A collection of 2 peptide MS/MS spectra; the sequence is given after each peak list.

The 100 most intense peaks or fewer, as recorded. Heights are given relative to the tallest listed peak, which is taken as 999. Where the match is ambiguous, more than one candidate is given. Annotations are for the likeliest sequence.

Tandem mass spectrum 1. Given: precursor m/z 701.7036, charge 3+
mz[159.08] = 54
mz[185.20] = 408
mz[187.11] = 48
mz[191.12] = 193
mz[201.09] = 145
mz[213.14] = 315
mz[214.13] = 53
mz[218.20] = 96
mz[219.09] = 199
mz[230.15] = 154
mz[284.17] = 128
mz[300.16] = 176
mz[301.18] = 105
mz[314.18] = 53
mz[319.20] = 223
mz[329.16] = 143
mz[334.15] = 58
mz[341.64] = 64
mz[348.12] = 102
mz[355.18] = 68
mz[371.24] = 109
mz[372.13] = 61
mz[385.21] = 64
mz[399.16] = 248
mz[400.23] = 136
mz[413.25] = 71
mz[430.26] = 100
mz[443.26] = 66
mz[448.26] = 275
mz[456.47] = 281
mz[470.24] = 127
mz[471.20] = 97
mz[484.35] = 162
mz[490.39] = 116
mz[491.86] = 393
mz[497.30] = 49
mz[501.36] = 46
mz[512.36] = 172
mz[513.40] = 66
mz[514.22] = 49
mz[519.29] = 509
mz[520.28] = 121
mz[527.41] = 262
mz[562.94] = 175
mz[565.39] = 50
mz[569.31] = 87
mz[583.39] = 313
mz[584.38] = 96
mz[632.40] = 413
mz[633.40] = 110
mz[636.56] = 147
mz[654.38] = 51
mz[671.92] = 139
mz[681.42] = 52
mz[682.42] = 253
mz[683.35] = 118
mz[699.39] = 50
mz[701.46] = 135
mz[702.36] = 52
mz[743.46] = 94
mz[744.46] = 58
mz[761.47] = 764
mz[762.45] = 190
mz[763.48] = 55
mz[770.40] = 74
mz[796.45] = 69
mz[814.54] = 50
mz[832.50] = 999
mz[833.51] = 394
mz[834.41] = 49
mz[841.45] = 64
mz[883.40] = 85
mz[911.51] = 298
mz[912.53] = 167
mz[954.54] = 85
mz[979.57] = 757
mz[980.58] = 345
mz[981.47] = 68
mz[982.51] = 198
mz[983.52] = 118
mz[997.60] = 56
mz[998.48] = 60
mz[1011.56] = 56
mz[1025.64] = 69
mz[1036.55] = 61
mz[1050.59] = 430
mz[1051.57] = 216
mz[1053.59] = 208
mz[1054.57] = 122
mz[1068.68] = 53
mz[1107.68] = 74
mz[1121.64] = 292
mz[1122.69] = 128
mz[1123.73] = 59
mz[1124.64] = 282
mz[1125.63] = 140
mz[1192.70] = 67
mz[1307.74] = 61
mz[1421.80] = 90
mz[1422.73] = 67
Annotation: 218.20 = y2 | 319.20 = y3 | 448.26 = y4 | 519.29 = y5 | 632.40 = y6 | 761.47 = y7 | 832.50 = y8 | 979.57 = y9 | 490.39 = y9(2+) | 1050.59 = y10 | 1121.64 = y11 | 1192.70 = y12 | 1307.74 = y13 | 1421.80 = y14 | 213.14 = b2 | 284.17 = b3 | 399.16 = b4 | 512.36 = b5 | 583.39 = b6 | 682.42 = b7 | 911.51 = b9 | 456.47 = b9(2+) | 982.51 = b10 | 491.86 = b10(2+) | 1053.59 = b11 | 527.41 = b11(2+) | 1124.64 = b12 | 562.94 = b12(2+) | 636.56 = b13(2+) | 671.92 = b14(2+) | 430.26 = y4-18 | 501.36 = y5-18 | 743.46 = y7-18 | 814.54 = y8-18 | 565.39 = b6-18 | 1036.55 = b11-17 | 185.20 = a2 | 371.24 = a4 | 484.35 = a5 | 513.40 = b5 M+1 | 520.28 = y5 M+1 | 584.38 = b6 M+1 | 633.40 = y6 M+1 | 683.35 = b7 M+1 | 762.45 = y7 M+1 | 833.51 = y8 M+1 | 912.53 = b9 M+1 | 980.58 = y9 M+1 | 983.52 = b10 M+1 | 1051.57 = y10 M+1 | 1054.57 = b11 M+1 | 1122.69 = y11 M+1 | 1125.63 = b12 M+1 | 1422.73 = y14 M+1
Peptide: VLADLAVNDAAAFAQ(deam)LAETAK (0.98)

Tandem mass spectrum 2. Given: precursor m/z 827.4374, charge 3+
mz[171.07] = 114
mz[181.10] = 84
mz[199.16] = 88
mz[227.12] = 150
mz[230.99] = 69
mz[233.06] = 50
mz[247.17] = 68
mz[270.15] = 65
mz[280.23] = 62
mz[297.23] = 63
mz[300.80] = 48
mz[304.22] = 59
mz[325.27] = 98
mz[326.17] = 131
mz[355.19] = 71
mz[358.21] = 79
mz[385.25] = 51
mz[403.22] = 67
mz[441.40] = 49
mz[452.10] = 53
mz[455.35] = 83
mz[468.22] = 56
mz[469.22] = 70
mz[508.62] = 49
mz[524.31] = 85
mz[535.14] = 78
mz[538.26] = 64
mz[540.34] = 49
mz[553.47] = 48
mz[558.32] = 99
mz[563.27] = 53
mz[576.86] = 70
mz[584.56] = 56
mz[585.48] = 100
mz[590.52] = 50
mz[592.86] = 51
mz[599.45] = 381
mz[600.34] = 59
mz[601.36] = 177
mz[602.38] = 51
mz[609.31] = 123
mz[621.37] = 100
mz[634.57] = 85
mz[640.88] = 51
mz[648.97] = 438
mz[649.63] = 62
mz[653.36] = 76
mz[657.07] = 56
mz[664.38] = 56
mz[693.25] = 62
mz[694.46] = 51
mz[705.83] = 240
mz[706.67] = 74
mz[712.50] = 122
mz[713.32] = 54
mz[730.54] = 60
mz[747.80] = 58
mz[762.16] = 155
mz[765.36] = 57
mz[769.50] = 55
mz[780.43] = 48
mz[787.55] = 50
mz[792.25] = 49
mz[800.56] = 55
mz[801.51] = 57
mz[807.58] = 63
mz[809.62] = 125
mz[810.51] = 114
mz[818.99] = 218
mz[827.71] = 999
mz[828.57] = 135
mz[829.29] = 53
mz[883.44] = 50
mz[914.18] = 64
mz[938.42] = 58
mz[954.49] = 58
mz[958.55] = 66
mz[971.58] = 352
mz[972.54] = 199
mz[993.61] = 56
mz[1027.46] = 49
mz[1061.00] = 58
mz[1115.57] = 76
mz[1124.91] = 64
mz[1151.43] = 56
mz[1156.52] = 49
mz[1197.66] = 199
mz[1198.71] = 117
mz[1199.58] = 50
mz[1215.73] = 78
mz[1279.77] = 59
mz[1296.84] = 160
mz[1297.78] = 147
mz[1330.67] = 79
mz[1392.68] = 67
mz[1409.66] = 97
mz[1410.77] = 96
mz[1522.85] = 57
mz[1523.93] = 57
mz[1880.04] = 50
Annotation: 247.17 = y2 | 304.22 = y3 | 403.22 = y4 | 601.36 = y6 | 730.54 = y7 | 958.55 = y9 | 270.15 = b3 | 469.22 = b5 | 540.34 = b6 | 653.36 = b7 | 800.56 = b8 | 971.58 = b10 | 1197.66 = b12 | 599.45 = b12(2+) | 1296.84 = b13 | 648.97 = b13(2+) | 1409.66 = b14 | 705.83 = b14(2+) | 1522.85 = b15 | 762.16 = b15(2+) | 1880.04 = b18 | 385.25 = y4-18 | 712.50 = y7-18 | 954.49 = b10-17 | 590.52 = b12-18(2+) | 809.62 = b16-18(2+) | 602.38 = y6 M+1 | 713.32 = y7-18 M+1 | 972.54 = b10 M+1 | 1198.71 = b12 M+1 | 1297.78 = b13 M+1 | 1410.77 = b14 M+1 | 1523.93 = b15 M+1
Peptide: VGLAQALM(ox)GNPEVLILDEPTVGLD (0.99)

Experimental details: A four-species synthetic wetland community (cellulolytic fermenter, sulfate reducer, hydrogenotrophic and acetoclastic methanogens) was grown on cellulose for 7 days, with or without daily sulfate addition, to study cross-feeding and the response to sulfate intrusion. The protease used was trypsin. Instrument and fragmentation method: LTQ Orbitrap Elite, HCD. Expect fragment mass errors of up to 0.5 m/z.